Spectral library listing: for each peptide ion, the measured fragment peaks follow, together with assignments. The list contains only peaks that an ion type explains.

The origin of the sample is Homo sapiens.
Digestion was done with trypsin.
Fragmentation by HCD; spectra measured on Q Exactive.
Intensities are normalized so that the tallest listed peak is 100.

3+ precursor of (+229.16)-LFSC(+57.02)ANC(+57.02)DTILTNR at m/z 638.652
120.081	37 [F immonium]
133.043	30 [C(cam) immonium]
158.093	18 [y_1-NH3]
175.119	56 [y_1]
186.087	12 [internal AN]
187.144	13 [internal TI-CO]
215.139	12 [internal TI]
217.082	9 [internal DT]
230.170	100 [whole tag]
272.135	21 [y_2-NH3]
276.065	9 [internal C(+57.02)D]
289.162	15 [y_2]
315.260	23 [a_1]
343.255	77 [b_1]
359.102	9 [internal C(+57.02)DT-H2O]
373.183	15 [y_3-NH3]
377.112	10 [internal C(+57.02)DT]
390.210	51 [y_3]
462.327	8 [a_2]
485.282	8 [y_4-H2O]
486.266	9 [y_4-NH3]
490.324	59 [b_2]
503.294	97 [y_4]
559.346	27 [b_3-H2O]
577.355	51 [b_3]
616.378	42 [y_5]
709.391	41 [a_4]
717.425	58 [y_6]
719.374	12 [b_4-H2O]
737.386	66 [b_4]
780.430	15 [a_5]
808.424	37 [b_5]
832.453	33 [y_7]
922.465	26 [b_6]
992.483	19 [y_8]
1106.523	11 [y_9]
Match confidence: confident